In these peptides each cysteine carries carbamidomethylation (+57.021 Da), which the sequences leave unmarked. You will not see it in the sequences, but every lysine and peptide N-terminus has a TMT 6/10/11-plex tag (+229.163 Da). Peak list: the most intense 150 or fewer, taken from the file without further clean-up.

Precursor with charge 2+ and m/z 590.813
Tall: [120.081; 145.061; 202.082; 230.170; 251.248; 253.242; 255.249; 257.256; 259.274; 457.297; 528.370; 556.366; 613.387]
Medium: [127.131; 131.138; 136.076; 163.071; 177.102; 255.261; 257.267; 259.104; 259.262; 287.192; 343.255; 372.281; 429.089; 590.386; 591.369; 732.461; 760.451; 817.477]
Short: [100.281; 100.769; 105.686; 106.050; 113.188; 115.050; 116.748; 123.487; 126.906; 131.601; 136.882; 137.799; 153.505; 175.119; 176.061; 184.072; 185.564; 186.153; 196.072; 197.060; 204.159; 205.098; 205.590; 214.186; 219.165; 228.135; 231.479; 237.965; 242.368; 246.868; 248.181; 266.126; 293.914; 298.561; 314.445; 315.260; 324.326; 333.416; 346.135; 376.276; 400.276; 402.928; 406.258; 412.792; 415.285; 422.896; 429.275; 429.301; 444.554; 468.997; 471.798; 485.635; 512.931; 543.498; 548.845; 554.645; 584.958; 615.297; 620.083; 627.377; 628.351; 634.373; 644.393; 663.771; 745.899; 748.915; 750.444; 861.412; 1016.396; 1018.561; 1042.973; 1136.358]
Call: GLGVGFGSGGGS
ID confidence: 0.99
Backbone bonds with an ion: 9 of 11
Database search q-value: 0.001
Neutral mass: 1179.611 Da
Matched peaks:
  106.050 y1
  163.071 y2
  287.192 b1
  400.276 b2
  457.297 b3
  556.366 b4
  613.387 b5
  760.451 b6
  817.477 b7
  1018.561 b10
  145.061 y2-H2O
  202.082 y3-H2O
  259.104 y4-H2O
  346.135 y5-H2O
  372.281 a2
  429.301 a3
  528.370 a4
  732.461 a6
  120.081 imm F
  230.170 whole tag
  127.131 reporter ion
  131.138 reporter ion

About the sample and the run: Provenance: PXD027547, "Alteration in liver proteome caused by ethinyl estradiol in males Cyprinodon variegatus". Source species: Cyprinodon variegatus. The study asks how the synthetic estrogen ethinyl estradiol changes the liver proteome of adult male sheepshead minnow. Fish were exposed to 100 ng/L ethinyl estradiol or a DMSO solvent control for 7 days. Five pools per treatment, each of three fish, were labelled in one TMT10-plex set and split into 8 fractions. Conditions of this sample: run type: fraction series; material: liver; sex: male; TMT mix: 5 ethinyl estradiol 100 ng/L pools and 5 solvent control (DMSO) pools; time: 7 days exposure. The proteins had been digested by trypsin. Instrument for these spectra: LTQ Orbitrap Elite.